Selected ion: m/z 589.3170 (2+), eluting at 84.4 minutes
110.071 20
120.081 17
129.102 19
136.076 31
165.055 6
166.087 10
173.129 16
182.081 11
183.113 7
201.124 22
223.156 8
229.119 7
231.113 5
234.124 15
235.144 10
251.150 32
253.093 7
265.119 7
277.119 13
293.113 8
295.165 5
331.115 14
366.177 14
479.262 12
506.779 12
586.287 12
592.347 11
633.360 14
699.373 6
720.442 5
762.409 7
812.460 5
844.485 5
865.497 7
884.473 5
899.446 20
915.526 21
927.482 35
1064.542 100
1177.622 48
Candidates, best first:
1. IHDLLKYEF: 0.99
PTMs: none; Molecular formula: C57H84N12O15; Mass error: +1.3 ppm; Intensity explained: 72%; Bonds covered: 7 of 8; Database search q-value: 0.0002; Organism: Homo sapiens; Measured neutral mass: 1176.619 Da; Order not fixed by the main ion series: Y7-E8
Fragment matches: 166.09 -> y1, 586.29 -> y4, 699.37 -> y5, 812.46 -> y6, 927.48 -> y7, 1064.54 -> y8, 251.15 -> b2, 366.18 -> b3, 479.26 -> b4, 592.35 -> b5, 720.44 -> b6, 506.78 -> b8²⁺, 277.12 -> y2-H2O, 865.50 -> b7-H2O, 223.16 -> a2, 1177.62 -> precursor, 201.12 -> internal-DL-CO, 229.12 -> internal-DL, 253.09 -> internal-HD, 265.12 -> internal-YE-CO, 293.11 -> internal-YE, 110.07 -> immonium H, 120.08 -> immonium F, 136.08 -> immonium Y

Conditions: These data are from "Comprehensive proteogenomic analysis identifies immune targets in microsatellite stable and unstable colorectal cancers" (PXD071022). Organism: Homo sapiens. Experimental condition: material: primary tumor tissue (colon); clinical group: colorectal adenocarcinoma; extract: HLA class I peptides (W6/32 immunoprecipitation). The workflow contained no protease digestion step. Spectra from Orbitrap Ascend.